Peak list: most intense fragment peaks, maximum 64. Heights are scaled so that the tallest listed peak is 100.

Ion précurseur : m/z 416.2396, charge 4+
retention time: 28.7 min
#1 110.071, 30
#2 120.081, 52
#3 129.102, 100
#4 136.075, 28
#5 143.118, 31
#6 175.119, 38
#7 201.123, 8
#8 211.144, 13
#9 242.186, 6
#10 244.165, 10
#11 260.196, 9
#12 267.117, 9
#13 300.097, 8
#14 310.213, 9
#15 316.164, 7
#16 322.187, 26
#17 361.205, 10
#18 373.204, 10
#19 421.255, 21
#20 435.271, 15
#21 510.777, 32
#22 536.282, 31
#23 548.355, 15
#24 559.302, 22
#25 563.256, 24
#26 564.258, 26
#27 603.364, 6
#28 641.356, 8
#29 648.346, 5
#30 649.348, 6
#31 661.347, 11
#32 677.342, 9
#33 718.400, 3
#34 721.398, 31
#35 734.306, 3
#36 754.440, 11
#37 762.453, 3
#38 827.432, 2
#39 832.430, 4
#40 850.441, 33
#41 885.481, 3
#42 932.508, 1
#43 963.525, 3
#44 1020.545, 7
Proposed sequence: IKVFGPGIEGKDVFR (0.99)
Monoisotopic mass: 1660.9301 Da | Precursor mass error: -0.5 ppm | Organism: Homo sapiens | Stretches of unproven order: I1-K2, F4-G5, G10-K11
Peak assignments: imm(F) (120.081); y(1) (175.119); b(2) (242.186); y(2) (322.187); y(6)²⁺ (361.205); y(10)³⁺ (373.204); y(3) (421.255); y(9)²⁺ (510.777); y(4) (536.282); y(10)²⁺ (559.302); y(12)²⁺ (661.347); y(6) (721.398); y(7)-H2O (832.430); y(7) (850.441); y(8) (963.525); y(9) (1020.545)

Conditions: The origin of the sample is Homo sapiens. The enzyme used for digestion was trypsin. Fragmentation mode: HCD.